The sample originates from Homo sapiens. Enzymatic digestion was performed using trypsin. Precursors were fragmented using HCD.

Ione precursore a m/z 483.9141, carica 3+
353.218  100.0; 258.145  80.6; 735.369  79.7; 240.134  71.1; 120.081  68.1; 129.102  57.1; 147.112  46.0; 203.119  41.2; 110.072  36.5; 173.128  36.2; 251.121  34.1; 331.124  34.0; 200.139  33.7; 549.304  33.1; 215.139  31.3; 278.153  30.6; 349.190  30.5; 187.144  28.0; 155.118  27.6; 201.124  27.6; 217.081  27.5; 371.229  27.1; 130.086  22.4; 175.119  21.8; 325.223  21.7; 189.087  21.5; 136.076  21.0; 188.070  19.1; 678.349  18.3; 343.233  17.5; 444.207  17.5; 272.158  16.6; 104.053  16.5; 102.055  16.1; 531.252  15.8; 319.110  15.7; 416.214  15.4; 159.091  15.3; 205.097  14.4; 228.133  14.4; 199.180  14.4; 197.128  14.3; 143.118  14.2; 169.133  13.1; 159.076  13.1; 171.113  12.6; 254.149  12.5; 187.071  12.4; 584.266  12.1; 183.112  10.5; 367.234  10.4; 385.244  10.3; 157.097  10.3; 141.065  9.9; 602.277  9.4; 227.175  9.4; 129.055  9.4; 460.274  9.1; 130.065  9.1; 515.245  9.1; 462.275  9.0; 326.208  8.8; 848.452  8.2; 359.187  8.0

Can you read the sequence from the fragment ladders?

The precursor at m/z 483.9141, charge 3+, has a neutral mass of 1448.720 Da.

y series | from C-terminus | start H2O + H+ (19.018):
y1 147.112: +128.094 = K
y2 278.153: +131.041 = M
y3 349.190: +71.037 = A
y4 462.275: +113.085 = L/I
y5 549.304: +87.029 = S
y6 678.349: +129.045 = E
y7 735.369: +57.020 = G
y8 848.452: +113.083 = L/I
Last y -> MH+ (whole peptide): 601.28 = an open gap

b ladder (N-terminus first), start = proton (1.007):
b2 217.081: +216.074 = a mass that would fit D + T, or E + S
b3 331.124: +114.043 = N
b4 444.207: +113.083 = L/I
b5 515.245: +71.038 = A
b6 602.277: +87.032 = S

These singly charged ions give only part of the sequence: {216.074}NLASLGESLAMK. Each L may be isoleucine.

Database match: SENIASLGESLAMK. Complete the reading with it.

216.074 Da is SE, whose residues add up to 216.075.
The whole peptide comes to 1448.718 Da, against 1448.720 measured.

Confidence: 0.99
Peaks accounted for:
mz,ion
102.055,imm. E
104.053,imm. M
129.102,y(1)-H2O
130.086,y(1)-NH3
147.112,y(1)
189.087,a(2)
217.081,b(2)
240.134,int. SLG-H2O
254.149,int. IAS-H2O
258.145,int. SLG
272.158,int. IAS
278.153,y(2)
331.124,b(3)
349.190,y(3)
359.187,y(7)-H2O²⁺
385.244,int. IASL
416.214,y(8)-NH3²⁺
444.207,b(4)
462.275,y(4)
515.245,b(5)
549.304,y(5)
584.266,b(6)-H2O
602.277,b(6)
678.349,y(6)
735.369,y(7)
848.452,y(8)